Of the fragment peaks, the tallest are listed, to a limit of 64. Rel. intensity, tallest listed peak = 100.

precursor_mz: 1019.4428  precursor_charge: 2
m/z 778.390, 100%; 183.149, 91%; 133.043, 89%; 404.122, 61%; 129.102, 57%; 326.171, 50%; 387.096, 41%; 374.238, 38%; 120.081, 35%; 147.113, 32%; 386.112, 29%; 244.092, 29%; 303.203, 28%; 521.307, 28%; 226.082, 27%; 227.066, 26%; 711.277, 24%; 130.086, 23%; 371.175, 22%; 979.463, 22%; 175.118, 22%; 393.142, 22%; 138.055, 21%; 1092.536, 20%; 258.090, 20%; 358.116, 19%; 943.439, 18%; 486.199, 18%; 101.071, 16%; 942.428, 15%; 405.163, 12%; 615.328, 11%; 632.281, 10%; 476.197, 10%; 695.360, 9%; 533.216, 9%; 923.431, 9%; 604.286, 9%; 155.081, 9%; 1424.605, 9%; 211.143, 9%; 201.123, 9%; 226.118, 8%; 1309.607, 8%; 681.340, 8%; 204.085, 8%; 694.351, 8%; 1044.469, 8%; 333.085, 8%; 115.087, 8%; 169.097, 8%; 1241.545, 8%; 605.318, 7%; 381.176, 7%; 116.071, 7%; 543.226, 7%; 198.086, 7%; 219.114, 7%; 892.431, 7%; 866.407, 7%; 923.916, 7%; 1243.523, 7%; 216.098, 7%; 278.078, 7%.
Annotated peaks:
- 147.113: y1 +K
- 303.203: y3 +GV
- 374.238: y4 +A
- 521.307: y5 +F
- 681.340: y6 +C(+57.02)
- 778.390: y7 +P
- 892.431: y8 +N
- 979.463: y9 +S
- 1309.607: y12 +GC(+57.02)L
- 244.092: b2 +QD
- 404.122: b3 +C(+57.02)
- 129.102: y1-H2O
- 130.086: y1-NH3
- 226.082: b2-H2O
- 227.066: b2-NH3
- 386.112: b3-H2O
- 387.096: b3-NH3
- 711.277: b6-H2O
- 101.071: a1
- 216.098: a2
- 183.149: PI-CO internal
- 201.123: LS internal
- 211.143: PI internal
- 219.114: FA internal
- 258.090: C(+57.02)P internal
- 326.171: PID internal
- 333.085: DGC(+57.02) internal
- 371.175: C(+57.02)PI internal
- 476.197: PC(+57.02)FA internal
- 486.199: DC(+57.02)PI internal
- 533.216: PC(+57.02)FAG internal
- 543.226: PIDGC(+57.02) internal
- 632.281: PC(+57.02)FAGV internal
- 120.081: immonium F
- 133.043: immonium C(cam)
Plausible peptides:
1. QDC(+57.02)PIDGC(+57.02)LSNPC(+57.02)FAGVK [very strong, 99%]
Chemical formula: C84H132N24O29S3
Calculated monoisotopic mass: 2036.8754 Da
Precursor error: -2.1 ppm
Share of listed intensity explained: 76%
Bonds covered: 11 of 17
Taxon: Homo sapiens
Neutral mass: 2036.871 Da
Order not shown by the fragments: Q1-D2, P4-D6, G7-L9, G16-V17

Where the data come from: The sample originates from Homo sapiens. Sample conditions: material: fibroblast cells; treatment: interleukin 1-beta; extract: nuclear protein fraction; method: data-dependent LC-MS/MS, Q Exactive, label-free. Digestion enzyme: trypsin. How were the ions fragmented? By HCD.